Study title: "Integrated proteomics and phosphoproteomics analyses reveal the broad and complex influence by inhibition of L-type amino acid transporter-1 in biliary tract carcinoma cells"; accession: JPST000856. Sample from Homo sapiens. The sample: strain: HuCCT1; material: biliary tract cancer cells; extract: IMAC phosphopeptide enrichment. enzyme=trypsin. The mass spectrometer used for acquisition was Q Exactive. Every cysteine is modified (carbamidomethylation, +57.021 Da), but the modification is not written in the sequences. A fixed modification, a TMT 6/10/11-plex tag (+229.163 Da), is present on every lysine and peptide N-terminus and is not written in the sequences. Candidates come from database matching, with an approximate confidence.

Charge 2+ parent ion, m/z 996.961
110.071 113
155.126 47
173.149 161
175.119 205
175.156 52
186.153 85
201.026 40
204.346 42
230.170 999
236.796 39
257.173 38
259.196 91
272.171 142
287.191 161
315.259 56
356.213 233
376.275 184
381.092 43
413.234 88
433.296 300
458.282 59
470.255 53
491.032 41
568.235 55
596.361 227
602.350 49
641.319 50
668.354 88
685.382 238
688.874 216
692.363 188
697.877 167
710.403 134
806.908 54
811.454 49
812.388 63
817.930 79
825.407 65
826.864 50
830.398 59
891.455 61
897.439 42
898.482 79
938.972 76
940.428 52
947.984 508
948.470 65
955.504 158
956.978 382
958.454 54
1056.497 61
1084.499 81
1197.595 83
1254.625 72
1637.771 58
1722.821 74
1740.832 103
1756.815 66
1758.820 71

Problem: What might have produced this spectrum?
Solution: {"GS(ph)GGGGGGGGQGSTNYGK": "99%"}

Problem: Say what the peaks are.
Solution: 230.170 whole tag; 433.296 y2+; 356.213 b2-H3PO4+; 596.361 y3+; 376.275 y1+; 287.191 b1+; 955.504 y7+; 710.403 y4+; 259.196 a1+; 413.234 b3-H3PO4+; 1197.595 y10+; 1084.499 b13-H3PO4+; 898.482 y6+; 1254.625 y11+; 812.388 b10-H3PO4+; 568.235 b4+; 470.255 b4-H3PO4+; 641.319 b7-H3PO4+; 811.454 y5+

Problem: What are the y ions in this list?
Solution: y1, y2, y3, y4, y5, y6, y7, y10 and y11.